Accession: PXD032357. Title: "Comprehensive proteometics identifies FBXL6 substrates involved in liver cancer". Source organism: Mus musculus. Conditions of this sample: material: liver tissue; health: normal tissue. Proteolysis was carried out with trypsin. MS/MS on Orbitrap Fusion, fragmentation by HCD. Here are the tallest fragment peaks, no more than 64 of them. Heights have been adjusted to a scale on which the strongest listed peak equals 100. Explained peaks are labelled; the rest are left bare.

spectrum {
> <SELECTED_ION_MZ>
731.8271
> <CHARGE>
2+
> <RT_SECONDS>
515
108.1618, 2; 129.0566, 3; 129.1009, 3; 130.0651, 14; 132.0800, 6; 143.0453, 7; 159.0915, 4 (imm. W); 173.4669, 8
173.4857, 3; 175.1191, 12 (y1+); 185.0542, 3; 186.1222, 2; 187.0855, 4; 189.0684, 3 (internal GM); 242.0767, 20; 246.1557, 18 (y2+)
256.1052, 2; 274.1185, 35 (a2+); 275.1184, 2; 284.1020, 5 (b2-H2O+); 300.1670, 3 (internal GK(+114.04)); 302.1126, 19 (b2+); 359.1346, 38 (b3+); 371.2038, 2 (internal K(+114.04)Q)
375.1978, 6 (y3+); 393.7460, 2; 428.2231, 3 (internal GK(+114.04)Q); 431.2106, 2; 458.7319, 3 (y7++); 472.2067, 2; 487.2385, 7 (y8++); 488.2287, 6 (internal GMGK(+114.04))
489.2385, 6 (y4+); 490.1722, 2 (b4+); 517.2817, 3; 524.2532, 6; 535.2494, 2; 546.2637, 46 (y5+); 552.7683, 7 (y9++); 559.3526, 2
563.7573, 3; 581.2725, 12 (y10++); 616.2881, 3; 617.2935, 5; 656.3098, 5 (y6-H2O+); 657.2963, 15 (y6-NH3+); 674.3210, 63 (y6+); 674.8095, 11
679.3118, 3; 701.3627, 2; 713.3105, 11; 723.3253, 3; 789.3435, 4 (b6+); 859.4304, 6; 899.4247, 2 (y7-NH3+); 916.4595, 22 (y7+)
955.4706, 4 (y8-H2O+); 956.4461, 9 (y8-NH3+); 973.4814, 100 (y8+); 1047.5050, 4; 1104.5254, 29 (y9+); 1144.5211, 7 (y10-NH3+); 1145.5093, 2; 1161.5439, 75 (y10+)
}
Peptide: DWGMGK(+114.04)QGNEAR 99%
Modifications: a diglycine remnant of ubiquitin on K6
Molecular formula: C59H91N21O21S
Monoisotopic mass: 1461.6419 Da
Precursor mass error: -1.5 ppm
Explained intensity: 79%
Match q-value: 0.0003
Protein match: Cytochrome P450 2E1 (Cyp2e1, Q05421)
Position in protein: 135-146
Species: Mus musculus
Order taken from the database: D1-W2